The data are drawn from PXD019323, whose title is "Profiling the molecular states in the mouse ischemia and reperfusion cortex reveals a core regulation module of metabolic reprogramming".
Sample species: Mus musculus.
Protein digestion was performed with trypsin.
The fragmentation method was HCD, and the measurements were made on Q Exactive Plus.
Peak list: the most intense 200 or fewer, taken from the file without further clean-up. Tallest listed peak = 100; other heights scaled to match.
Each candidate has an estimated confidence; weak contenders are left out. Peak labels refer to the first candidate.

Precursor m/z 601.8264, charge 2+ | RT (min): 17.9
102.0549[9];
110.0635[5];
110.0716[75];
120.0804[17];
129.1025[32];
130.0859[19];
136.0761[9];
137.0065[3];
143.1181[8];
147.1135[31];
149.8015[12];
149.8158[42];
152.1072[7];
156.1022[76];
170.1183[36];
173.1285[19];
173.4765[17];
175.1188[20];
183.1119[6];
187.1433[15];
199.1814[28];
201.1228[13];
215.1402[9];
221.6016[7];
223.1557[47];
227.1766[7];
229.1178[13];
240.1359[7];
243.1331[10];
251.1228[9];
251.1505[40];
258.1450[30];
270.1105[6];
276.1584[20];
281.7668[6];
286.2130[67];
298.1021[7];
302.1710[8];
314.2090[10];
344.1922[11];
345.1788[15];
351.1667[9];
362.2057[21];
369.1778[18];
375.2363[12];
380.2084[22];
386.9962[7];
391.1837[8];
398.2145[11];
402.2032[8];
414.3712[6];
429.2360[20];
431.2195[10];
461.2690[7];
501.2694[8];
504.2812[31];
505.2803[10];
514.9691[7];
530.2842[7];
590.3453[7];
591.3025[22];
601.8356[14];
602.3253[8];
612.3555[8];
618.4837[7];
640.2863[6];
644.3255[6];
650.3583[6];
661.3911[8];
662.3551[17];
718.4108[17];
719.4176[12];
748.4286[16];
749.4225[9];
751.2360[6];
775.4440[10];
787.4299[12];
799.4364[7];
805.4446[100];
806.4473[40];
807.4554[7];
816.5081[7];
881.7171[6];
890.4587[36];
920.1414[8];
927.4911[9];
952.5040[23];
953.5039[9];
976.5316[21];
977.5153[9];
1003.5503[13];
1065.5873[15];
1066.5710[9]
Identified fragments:
147.1135 → y1 +K
276.1584 → y2 +E
391.1837 → y3 +D
591.3025 → y5 +SI
805.4446 → y6 +K(+86.04)
952.5040 → y7 +F
1065.5873 → y8 +L
251.1505 → b2 +HL
398.2145 → b3 +F
612.3555 → b4 +K(+86.04)
927.4911 → b7 +SID
129.1025 → y1-H2O
130.0859 → y1-NH3
258.1450 → y2-H2O
787.4299 → y6-H2O
380.2084 → b3-H2O
223.1557 → a2
530.2842 → internal-K(+86.04)SID
102.0549 → imm. E
110.0716 → imm. H
120.0804 → imm. F
806.4473 → y6 M+1
807.4554 → y6 M+2
953.5039 → y7 M+1
Suggested sequence: HLFK(+86.04)SIDEK
Probability correct: 0.90
Runners-up: none found
Modified residues: hydroxyisobutyrylation on K4; Mass error: +3.3 ppm; Share of listed intensity explained: 39%; Backbone bonds with an ion: 7 of 8; Organism: Mus musculus